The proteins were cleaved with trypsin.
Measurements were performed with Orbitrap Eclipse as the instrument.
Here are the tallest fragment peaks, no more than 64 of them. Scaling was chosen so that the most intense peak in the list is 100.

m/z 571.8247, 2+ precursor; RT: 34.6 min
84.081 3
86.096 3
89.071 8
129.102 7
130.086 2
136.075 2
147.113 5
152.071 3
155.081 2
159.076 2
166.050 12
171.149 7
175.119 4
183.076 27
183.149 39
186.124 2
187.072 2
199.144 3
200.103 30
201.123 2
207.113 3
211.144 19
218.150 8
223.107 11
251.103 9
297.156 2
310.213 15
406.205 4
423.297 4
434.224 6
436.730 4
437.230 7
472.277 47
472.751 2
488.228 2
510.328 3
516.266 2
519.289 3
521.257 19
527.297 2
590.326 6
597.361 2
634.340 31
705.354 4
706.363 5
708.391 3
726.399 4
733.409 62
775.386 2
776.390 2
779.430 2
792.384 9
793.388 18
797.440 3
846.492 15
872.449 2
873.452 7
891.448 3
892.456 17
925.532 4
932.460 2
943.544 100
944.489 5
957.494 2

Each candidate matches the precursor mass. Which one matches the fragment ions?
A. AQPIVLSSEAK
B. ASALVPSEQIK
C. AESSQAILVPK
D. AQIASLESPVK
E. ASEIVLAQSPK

AQPIVLSSEAK, candidate A.

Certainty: 0.99
Annotated peaks: 147.113 is y_1; 218.150 is y_2; 434.224 is y_4; 521.257 is y_5; 634.340 is y_6; 733.409 is y_7; 846.492 is y_8; 943.544 is y_9; 472.277 is y_9++; 200.103 is b_2; 297.156 is b_3; 129.102 is y_1-H2O; 130.086 is y_1-NH3; 201.123 is y_2-NH3; 925.532 is y_9-H2O; 527.297 is y_10-H2O++; 183.076 is b_2-NH3; 779.430 is b_8-NH3; 183.149 is int. PI-CO; 211.144 is int. PI; 310.213 is int. PIV; 423.297 is int. PIVL; 510.328 is int. PIVLS; 597.361 is int. PIVLSS; 84.081 is immonium K-NH3; 86.096 is immonium L/I